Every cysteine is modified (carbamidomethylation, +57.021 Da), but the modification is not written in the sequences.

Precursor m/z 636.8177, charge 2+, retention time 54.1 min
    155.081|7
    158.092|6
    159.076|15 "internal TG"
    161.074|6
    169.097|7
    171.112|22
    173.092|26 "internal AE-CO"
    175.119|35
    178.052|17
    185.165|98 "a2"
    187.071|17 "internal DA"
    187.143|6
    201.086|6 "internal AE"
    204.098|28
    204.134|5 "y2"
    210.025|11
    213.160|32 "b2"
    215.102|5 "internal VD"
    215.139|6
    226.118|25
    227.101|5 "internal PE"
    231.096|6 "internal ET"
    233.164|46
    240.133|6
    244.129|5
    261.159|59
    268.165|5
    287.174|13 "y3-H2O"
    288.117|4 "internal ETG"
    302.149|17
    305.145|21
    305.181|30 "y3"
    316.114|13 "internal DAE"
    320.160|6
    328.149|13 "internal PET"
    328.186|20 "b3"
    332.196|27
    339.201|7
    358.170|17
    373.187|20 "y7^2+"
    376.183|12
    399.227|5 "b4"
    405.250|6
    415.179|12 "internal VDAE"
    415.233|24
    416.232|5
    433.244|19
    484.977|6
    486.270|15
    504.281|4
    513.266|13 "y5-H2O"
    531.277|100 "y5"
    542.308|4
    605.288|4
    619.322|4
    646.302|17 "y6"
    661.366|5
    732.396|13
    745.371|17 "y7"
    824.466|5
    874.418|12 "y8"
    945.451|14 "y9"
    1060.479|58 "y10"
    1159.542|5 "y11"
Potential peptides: {"IVDAEVDPETGK": "99%"}
Modifications: none; Monoisotopic mass: 1271.6245 Da; Intensity explained: 53%; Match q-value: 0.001; Source protein: Xanthine dehydrogenase family protein, large subunit (SPOA0414, Q5LKG7); Protein positions: 613-624; Species: Ruegeria pomeroyi; Stretches of unproven order: P8-E9, G11-K12

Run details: The study covers Alteromonas macleodii and Ruegeria pomeroyi DSS-3. The sample: strain: DSS-3; material: cells; medium: acetate. Peptides were generated by digestion with trypsin. These spectra were measured on Orbitrap Fusion.